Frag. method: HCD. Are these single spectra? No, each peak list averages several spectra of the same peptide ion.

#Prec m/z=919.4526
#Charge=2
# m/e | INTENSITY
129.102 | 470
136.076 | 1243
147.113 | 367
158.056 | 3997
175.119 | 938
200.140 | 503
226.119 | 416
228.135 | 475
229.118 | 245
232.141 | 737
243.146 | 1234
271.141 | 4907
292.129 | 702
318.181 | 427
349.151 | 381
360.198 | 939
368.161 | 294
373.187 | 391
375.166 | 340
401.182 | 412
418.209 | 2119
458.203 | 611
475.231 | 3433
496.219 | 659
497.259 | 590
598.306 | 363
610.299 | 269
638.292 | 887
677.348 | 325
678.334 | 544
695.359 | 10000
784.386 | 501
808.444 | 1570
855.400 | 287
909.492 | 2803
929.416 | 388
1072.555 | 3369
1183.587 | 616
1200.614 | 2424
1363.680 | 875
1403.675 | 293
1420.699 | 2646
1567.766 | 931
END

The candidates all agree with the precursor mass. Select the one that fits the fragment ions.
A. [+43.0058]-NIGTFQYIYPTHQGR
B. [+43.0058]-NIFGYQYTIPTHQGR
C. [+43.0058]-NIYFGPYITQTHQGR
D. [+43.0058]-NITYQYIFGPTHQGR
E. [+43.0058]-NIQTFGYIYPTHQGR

The peptide is [+43.0058]-NIFGYQYTIPTHQGR (B). How many b and y ions does each candidate match? 10 for A, 20 for B, 11 for C, 10 for D and 10 for E.

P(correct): 99%
Labelled peaks:
695.359  y_6+
271.141  b_2+
158.056  b_1+
475.231  b_4+
1072.555  y_9+
909.492  y_8+
1420.699  y_12+
1200.614  y_10+
418.209  b_3+
808.444  y_7+
136.076  imm(Y)
243.146  a_2+
360.198  y_3+
175.119  y_1+
1567.766  y_13+
638.292  b_5+
1363.680  y_11+
232.141  y_2+
292.129  int YQ
496.219  int FGYQ
1183.587  y_10-NH3+
458.203  b_4-NH3+
497.259  y_4+
678.334  y_6-NH3+
784.386  y_13++
318.181  int IFG
401.182  b_3-NH3+
929.416  b_7+
349.151  int GYQ
598.306  y_5+
677.348  y_6-H2O+
368.161  int FGY
1403.675  y_12-NH3+
610.299  a_5+